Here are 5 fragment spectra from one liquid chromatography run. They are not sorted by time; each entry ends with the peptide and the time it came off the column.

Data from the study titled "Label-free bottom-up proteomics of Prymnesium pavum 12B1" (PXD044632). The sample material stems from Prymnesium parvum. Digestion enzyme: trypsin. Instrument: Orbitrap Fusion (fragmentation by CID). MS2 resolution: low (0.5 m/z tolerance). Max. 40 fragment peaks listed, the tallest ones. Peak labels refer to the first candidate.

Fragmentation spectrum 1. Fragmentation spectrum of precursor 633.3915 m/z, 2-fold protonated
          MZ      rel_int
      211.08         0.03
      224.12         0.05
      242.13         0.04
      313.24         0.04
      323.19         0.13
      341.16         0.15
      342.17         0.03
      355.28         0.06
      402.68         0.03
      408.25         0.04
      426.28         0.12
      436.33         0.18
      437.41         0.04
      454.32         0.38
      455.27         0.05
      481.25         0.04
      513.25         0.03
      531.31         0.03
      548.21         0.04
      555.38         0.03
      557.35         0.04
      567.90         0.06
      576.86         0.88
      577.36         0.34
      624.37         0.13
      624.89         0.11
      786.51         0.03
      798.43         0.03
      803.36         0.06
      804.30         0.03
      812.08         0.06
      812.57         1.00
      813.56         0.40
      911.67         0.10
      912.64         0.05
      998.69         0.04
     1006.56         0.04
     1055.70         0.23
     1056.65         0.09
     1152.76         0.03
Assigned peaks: y5 (531.31) | y6++ (323.19) | y8 (812.57) | y9 (911.67) | y10 (998.69) | y11 (1055.70) | y12 (1152.76) | y12++ (576.86) | b2 (211.08) | b5 (454.32) | b11 (1006.56) | y12-H2O++ (567.90) | b5-H2O (436.33) | a5 (426.28) | p-H2O++ (624.37) | b5-H2O M+1 (437.41) | b5 M+1 (455.27) | y8 M+1 (813.56) | y9 M+1 (912.64) | y11 M+1 (1056.65)
Rank 1: IPGSVPALTGLIK (high)
Elution time: 95.0 minutes

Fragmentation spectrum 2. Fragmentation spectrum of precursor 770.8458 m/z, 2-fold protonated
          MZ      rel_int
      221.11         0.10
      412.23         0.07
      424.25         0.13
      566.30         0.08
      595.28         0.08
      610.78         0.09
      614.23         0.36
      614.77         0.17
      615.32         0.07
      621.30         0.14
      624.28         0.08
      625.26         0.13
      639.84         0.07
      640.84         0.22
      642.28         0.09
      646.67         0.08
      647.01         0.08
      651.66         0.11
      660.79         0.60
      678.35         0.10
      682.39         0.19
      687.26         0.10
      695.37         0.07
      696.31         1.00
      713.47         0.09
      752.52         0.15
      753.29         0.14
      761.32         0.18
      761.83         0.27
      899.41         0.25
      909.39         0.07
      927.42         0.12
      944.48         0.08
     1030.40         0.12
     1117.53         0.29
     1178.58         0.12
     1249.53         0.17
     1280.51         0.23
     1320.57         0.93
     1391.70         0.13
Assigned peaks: y2 (221.11) | y6 (614.23) | y7 (713.47) | y9 (899.41) | y10 (1030.40) | y11 (1117.53) | y12 (1280.51) | y12++ (640.84) | b3 (424.25) | b5 (642.28) | b8 (927.42) | b10 (1178.58) | b11 (1249.53) | b12 (1320.57) | b12++ (660.79) | b13 (1391.70) | y7-H2O (695.37) | b5-H2O (624.28) | b8-H2O (909.39) | b11++ or b5-NH3 (625.26) | b13++ or y7-NH3 (696.31) | p-H2O++ (761.83)
Rank 1: FLYSMEGVNHAAAM (high)
Elution time: 86.3 minutes

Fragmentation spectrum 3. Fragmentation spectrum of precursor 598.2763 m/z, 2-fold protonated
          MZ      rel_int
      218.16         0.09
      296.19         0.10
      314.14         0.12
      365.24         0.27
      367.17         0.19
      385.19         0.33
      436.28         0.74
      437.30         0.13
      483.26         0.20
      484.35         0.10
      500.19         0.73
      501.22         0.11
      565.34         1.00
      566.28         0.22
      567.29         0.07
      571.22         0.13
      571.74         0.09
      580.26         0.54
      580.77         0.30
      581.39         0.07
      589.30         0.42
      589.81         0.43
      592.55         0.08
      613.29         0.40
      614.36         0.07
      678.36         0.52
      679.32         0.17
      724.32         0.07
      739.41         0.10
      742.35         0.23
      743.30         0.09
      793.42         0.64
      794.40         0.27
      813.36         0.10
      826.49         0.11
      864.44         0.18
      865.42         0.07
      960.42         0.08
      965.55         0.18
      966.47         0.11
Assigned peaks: y2 (218.16) | y3 (365.24) | y4 (436.28) | y5 (565.34) | y6 (678.36) | y7 (793.42) | y8 (864.44) | y9 (965.55) | y9++ (483.26) | b3-H2O (314.14) | b4-H2O (385.19) | b5-H2O (500.19) | b6-H2O (613.29) | b7-H2O (742.35) | b8-H2O (813.36) | b9-H2O (960.42) | p-H2O++ (589.30) | y4 M+1 (437.30) | b5-H2O M+1 (501.22) | y5 M+1 (566.28) | y6 M+1 (679.32) | b7-H2O M+1 (743.30) | y7 M+1 (794.40) | y8 M+1 (865.42) | y9 M+1 (966.47)
Rank 1: ETTADLEAM[Oxidation]AK (high)
Elution time: 40.9 minutes

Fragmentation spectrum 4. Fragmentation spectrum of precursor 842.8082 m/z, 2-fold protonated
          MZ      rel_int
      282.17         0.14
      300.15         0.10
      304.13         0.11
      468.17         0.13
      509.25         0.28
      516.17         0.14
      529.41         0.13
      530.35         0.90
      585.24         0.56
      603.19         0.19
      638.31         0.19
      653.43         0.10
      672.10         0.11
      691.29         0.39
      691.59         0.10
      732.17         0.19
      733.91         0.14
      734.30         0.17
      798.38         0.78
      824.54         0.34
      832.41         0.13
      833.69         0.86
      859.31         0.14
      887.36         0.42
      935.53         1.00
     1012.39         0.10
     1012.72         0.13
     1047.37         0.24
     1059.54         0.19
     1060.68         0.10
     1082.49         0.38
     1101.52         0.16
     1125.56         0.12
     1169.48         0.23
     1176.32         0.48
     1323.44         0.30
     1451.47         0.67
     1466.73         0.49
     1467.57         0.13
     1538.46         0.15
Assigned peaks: y4 (509.25) | y5 (638.31) | y6 (798.38) | y7 (935.53) | y7++ (468.17) | y8 (1082.49) | y9 (1169.48) | y11++ (691.29) | b2 (304.13) | b4 (516.17) | b5 (603.19) | b7 (887.36) | b8 (1047.37) | b9 (1176.32) | b10 (1323.44) | b11 (1451.47) | b12 (1538.46) | b6-H2O (732.17) | a7 (859.31) | y9++ or b5-H2O (585.24) | p-H2O++ (833.69)
Rank 1: C[Pyro-carbamidomethyl]C[Carbamidomethyl]PDSFHC[Carbamidomethyl]EFQSK (fairly high)
Elution time: 70.9 minutes

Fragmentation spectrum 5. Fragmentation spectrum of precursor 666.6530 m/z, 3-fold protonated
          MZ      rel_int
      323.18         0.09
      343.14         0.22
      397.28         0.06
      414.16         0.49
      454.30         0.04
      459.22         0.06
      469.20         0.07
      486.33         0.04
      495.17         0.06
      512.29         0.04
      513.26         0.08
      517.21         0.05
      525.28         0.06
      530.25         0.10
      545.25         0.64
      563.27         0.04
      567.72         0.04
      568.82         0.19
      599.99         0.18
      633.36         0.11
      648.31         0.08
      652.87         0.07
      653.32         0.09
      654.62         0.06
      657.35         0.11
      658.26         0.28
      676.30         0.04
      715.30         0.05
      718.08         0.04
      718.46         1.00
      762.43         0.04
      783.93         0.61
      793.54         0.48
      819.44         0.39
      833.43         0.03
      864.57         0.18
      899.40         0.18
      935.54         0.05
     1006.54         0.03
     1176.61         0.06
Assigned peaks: y4 (454.30) | y7 (793.54) | y7++ (397.28) | y8 (864.57) | y9 (935.54) | y10++ (525.28) | y11++ (568.82) | y12++ (633.36) | y14++ (718.46) | y15++ (783.93) | y16++ (819.44) | y17++ (899.40) | y17+++ (599.99) | b5 (563.27) | b6 (676.30) | b11++ (567.72) | y9-H2O++ (459.22) | y13-H2O++ (652.87) | b3-H2O (343.14) | b4-H2O (414.16) | b5-H2O (545.25) | b6-H2O (658.26) | b7-H2O (715.30) | a6 (648.31)
Rank 1: EAC[Carbamidomethyl]AMLGESNAAPELHAVK (fairly high)
Elution time: 67.6 minutes